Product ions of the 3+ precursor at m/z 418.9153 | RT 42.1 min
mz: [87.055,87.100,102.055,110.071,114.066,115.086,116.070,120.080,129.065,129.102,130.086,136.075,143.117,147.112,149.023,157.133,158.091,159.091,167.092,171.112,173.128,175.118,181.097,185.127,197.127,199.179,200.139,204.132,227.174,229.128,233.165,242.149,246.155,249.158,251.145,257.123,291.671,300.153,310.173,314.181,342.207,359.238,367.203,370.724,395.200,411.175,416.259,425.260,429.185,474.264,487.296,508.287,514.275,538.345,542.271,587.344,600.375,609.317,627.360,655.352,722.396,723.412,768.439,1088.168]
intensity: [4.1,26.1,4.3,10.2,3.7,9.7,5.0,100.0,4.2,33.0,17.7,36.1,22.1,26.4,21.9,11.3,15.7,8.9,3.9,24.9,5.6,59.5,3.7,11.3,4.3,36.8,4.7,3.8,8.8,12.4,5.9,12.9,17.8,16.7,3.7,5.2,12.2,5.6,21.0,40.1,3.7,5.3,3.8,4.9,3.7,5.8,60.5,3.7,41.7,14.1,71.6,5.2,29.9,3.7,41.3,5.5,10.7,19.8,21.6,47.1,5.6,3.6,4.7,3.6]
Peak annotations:
y(1) +R	175.118
y(2) +A	246.155
y(3) +L	359.238
y(4) +G	416.259
y(5) +A	487.296
y(6) +I	600.375
b(3) +[Carbamidomethyl]-FSH	429.185
b(4) +I	542.271
b(5) +L	655.352
b(6) +I	768.439
y(1)-NH3	158.091
y(2)-NH3	229.128
y(3)-NH3	342.207
b(3)-H2O	411.175
a(4)	514.275
a(5)	627.360
AG internal	129.065
GL-CO internal	143.117
IA-CO internal	157.133
GL internal	171.112
IA internal	185.127
IL-CO internal	199.179
IL internal	227.174
IAG internal	242.149
imm(H)	110.071
imm(F)	120.080
Best match: [Carbamidomethyl]-FSHILIAGLAR, 40%; or FSH[Carbamidomethyl]ILIAGLAR, 30%; or something else, 30%
Positional isomers that this scan does not fully resolve.
Observed mass: 1253.724 Da

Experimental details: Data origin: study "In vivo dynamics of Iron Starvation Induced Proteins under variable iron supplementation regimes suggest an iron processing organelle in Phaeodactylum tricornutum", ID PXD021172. Sample: Phaeodactylum tricornutum. Experimental condition: material: cells. The protease used was trypsin. Recorded on Q Exactive Plus.